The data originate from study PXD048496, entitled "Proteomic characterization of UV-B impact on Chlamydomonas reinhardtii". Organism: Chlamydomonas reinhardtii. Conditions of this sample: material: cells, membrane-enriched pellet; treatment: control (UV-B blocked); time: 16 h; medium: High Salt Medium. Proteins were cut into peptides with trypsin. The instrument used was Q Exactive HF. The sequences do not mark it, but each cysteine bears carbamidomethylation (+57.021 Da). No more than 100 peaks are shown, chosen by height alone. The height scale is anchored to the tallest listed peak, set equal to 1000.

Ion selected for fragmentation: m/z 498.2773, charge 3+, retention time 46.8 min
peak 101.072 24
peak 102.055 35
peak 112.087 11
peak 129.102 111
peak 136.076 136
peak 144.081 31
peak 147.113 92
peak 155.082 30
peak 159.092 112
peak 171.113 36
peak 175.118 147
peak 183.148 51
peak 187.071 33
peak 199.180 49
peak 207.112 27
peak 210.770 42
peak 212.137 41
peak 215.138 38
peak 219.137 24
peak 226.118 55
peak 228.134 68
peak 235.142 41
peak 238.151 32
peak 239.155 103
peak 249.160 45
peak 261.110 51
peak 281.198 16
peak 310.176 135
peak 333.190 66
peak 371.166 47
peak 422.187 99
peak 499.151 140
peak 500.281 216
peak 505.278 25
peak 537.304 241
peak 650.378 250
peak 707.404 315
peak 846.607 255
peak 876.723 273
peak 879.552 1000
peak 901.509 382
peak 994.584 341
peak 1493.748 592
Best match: KTIQWEGLGGLYK
Posterior probability: 0.99
Other candidates: none in contention
Modifications: none; Formula: C70H109N17O19; Monoisotopic mass: 1491.8086 Da; Explained intensity: 27%; Organism: Chlamydomonas reinhardtii; Measured neutral mass: 1491.810 Da; Order taken from the database: K1-E6
Ion assignments:
101.072  immonium Q
102.055  immonium E
129.102  y1-H2O
136.076  immonium Y
147.113  y1
159.092  immonium W
212.137  y3 2+
228.134  int. GLG
310.176  y2
537.304  y5
650.378  y6
707.404  y7